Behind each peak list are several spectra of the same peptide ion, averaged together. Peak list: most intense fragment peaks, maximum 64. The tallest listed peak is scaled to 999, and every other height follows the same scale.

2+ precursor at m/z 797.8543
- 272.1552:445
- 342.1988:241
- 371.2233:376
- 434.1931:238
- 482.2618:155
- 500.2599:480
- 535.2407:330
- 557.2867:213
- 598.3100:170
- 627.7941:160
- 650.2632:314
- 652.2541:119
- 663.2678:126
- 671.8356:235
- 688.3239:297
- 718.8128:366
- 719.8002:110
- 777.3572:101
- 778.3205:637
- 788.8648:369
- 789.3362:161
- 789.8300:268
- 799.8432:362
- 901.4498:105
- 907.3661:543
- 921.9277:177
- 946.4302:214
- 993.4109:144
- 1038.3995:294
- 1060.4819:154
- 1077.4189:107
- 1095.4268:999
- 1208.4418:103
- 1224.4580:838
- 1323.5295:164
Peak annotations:
| m/z | ion |
|---|---|
| 434.1931 | y4 |
| 535.2407 | y5 |
| 650.2632 | y6 |
| 778.3205 | y7 |
| 907.3661 | y8 |
| 1038.3995 | y9 |
| 1095.4268 | y10 |
| 1224.4580 | y11 |
| 1323.5295 | y12 |
| 718.8128 | y13 2+ |
| 272.1552 | b3 |
| 371.2233 | b4 |
| 500.2599 | b5 |
| 557.2867 | b6 |
| 688.3239 | b7 |
| 1077.4189 | y10-H2O |
| 482.2618 | b5-H2O |
| 789.3362 | prec-NH3 2+ |
| 342.1988 | internal LVE |
| 789.8300 | prec-NH3 2+ isotope |
Ranking: {"SALVEGMEQDTGDSR": 0.99}
Modified residues: none; Molecular formula: C62H103N19O28S; Calculated monoisotopic mass: 1593.6941 Da; Bond coverage: 10 of 14

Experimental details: Sample organism: Zea mays. Ion dissociation was performed by CID.